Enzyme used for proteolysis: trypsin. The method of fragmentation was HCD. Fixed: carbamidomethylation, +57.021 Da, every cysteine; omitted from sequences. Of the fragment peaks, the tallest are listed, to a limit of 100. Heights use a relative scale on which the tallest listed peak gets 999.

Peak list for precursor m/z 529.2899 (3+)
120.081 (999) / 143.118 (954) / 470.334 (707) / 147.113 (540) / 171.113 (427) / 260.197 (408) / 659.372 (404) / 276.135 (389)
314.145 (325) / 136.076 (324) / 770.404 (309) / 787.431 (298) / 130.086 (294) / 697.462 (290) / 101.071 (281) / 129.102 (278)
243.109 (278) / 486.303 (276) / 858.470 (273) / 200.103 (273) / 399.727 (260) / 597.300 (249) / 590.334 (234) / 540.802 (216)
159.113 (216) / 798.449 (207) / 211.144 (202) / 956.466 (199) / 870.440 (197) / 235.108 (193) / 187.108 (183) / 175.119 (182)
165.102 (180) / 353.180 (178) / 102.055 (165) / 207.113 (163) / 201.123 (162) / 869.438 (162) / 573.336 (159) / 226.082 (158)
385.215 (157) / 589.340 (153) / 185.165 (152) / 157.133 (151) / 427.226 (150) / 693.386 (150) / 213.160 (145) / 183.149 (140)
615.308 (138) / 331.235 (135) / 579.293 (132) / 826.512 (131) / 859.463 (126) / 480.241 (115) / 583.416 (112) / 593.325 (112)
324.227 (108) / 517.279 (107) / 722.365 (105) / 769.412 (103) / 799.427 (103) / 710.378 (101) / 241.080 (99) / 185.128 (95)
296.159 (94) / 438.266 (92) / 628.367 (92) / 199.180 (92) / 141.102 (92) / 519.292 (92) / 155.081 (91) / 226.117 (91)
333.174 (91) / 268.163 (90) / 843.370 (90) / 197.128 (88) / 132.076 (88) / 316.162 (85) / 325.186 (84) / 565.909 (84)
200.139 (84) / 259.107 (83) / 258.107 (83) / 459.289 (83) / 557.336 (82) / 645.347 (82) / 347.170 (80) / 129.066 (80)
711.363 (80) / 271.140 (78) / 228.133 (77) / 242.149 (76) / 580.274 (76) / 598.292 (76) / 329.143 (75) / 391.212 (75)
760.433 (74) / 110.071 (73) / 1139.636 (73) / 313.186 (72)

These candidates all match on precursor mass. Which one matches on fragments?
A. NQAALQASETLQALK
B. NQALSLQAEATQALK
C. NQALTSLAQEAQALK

Candidate C, NQALTSLAQEAQALK. b and y ions matched in the spectrum: 6 for A, 8 for B and 12 for C.

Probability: 99%
What each peak is: y1 147.113, y2 260.197, y3 331.235, y4 459.289, y6 659.372, y7 787.431, y8 858.470, b2 243.109, b3 314.145, b4 427.226, b6 615.308, b8 799.427, y1-H2O 129.102, y1-NH3 130.086, y7-H2O 769.412, y7-NH3 770.404, y7-H2O^2 385.215, b2-NH3 226.082, b6-H2O 597.300, b6-NH3 598.292, b7-H2O 710.378, b7-NH3 711.363, internal AQA 271.140, internal QAL 313.186, internal AQE 329.143, imm Q 101.071, imm E 102.055